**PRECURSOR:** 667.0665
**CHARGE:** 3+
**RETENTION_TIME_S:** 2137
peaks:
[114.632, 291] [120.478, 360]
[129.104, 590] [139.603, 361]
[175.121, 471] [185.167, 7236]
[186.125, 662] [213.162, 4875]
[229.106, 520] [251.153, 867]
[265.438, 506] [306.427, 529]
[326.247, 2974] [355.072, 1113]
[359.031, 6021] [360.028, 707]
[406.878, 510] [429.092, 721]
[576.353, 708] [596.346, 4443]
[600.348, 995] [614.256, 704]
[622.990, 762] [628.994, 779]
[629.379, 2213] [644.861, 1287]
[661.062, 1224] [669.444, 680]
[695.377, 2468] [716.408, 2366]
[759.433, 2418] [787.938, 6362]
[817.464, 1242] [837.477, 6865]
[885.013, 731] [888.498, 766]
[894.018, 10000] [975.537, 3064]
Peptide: IVLVGKTGAGKSATGNSILGR
Match probability: 99%
Modifications: none | Chemical formula: C86H155N27O27 | Precursor mass error: +9.5 ppm | Share of listed intensity explained: 75% | Species: Homo sapiens | Observed mass: 1998.178 Da
Explained peaks:
- 175.121: y1
- 185.167: a2
- 186.125: internal-GK
- 213.162: b2
- 326.247: b3
- 596.346: y19+++
- 644.861: y14++
- 661.062: prec-H2O+++
- 695.377: y15++
- 716.408: y7
- 759.433: y16++
- 787.938: y17++
- 817.464: y8
- 837.477: y18++
- 885.013: y19-H2O++
- 888.498: y9
- 894.018: y19++
- 975.537: y10

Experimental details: This one is from Homo sapiens. The enzyme used for digestion was trypsin. Fragmentation | HCD.